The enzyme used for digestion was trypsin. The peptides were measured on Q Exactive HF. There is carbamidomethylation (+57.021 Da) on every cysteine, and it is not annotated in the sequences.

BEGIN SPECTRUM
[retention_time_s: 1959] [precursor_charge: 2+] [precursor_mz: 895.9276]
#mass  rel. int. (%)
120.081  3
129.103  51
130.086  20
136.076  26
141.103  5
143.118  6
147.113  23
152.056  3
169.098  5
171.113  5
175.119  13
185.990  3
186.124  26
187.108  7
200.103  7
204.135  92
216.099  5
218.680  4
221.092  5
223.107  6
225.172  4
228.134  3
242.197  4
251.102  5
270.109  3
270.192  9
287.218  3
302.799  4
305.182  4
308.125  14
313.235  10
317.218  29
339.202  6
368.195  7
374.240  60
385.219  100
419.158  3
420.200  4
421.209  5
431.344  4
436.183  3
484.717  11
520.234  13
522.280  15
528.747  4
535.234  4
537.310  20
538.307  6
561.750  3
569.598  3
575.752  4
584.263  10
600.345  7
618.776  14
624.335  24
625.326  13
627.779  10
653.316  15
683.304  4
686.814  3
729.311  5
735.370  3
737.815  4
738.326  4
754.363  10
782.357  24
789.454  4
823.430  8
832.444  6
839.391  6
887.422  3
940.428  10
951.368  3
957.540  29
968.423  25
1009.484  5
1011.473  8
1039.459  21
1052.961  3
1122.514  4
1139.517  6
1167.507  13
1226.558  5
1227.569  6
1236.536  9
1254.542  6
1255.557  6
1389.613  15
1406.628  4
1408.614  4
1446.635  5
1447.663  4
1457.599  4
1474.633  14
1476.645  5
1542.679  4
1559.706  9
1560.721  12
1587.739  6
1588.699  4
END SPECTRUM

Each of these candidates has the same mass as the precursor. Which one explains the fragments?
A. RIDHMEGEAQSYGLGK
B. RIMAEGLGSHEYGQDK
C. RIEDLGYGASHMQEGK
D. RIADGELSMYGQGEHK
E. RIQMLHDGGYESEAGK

Answer: A

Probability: 99%
Ions assigned: {"129.103": "y1-18", "130.086": "y1-17", "136.076": "immonium Y", "143.118": "internal GL-28", "147.113": "y1", "171.113": "internal GL", "186.124": "y2-18", "187.108": "y2-17", "200.103": "internal AQ", "204.135": "y2", "216.099": "internal QS", "221.092": "internal YG", "223.107": "internal SY-28", "228.134": "internal GLG", "242.197": "a2", "251.102": "internal SY", "270.192": "b2", "308.125": "internal SYG", "317.218": "y3", "368.195": "b3-17", "374.240": "y4", "385.219": "b3", "421.209": "internal SYGL", "436.183": "internal QSYG", "484.717": "b8^2", "520.234": "b9^2", "522.280": "b4", "537.310": "y5", "575.752": "b10-17^2", "584.263": "b10^2", "618.776": "b11-18^2", "624.335": "y6", "625.326": "a5", "627.779": "b11^2", "653.316": "b5", "729.311": "b13-17^2", "735.370": "y7-17", "737.815": "b13^2", "754.363": "a6", "782.357": "b6", "823.430": "y8", "839.391": "b7", "887.422": "p-17^2", "940.428": "a8", "968.423": "b8", "1009.484": "y10", "1011.473": "a9", "1039.459": "b9", "1167.507": "b10", "1226.558": "a11", "1227.569": "a11 13C", "1236.536": "b11-18", "1254.542": "b11", "1389.613": "y13-17", "1406.628": "y13", "1446.635": "a13", "1457.599": "b13-17", "1474.633": "b13", "1587.739": "b14"}